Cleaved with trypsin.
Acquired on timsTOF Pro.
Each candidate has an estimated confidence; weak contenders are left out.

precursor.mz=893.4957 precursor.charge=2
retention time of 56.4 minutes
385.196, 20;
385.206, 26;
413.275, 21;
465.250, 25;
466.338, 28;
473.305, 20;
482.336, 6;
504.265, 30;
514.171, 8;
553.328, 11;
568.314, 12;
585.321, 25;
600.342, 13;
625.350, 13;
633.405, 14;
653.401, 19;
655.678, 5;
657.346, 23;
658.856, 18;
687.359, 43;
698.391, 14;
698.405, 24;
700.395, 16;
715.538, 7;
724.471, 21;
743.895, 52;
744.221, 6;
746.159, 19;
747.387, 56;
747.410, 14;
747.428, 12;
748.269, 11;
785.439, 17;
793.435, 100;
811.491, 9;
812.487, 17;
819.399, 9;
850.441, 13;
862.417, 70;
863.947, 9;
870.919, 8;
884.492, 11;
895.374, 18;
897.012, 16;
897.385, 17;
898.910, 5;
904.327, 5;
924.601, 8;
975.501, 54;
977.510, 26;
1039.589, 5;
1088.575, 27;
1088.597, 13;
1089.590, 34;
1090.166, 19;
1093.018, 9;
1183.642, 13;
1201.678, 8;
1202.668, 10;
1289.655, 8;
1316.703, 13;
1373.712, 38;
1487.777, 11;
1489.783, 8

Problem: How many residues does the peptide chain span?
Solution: Number of residues: 16.

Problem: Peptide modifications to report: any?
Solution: No, nothing to report.

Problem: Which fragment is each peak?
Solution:
- y14^2, 793.435
- y7, 862.417
- y8, 975.501
- y13^2, 743.895
- y12^2, 687.359
- y12, 1373.712
- VLGD internal, 385.206
- b6, 585.321
- b7, 698.405
- b4, 413.275
- y11^2, 658.856
- y6, 747.410
- y11, 1316.703
- y9, 1088.597
- prec-H2O^2, 884.492
- b8, 811.491
- y10, 1201.678
- b10, 1039.589

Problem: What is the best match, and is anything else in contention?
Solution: TVVLGDLLIDDKDTIR [0.99]

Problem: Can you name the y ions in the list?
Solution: y6, y7, y8, y9, y10, y11, y12, y13 and y14.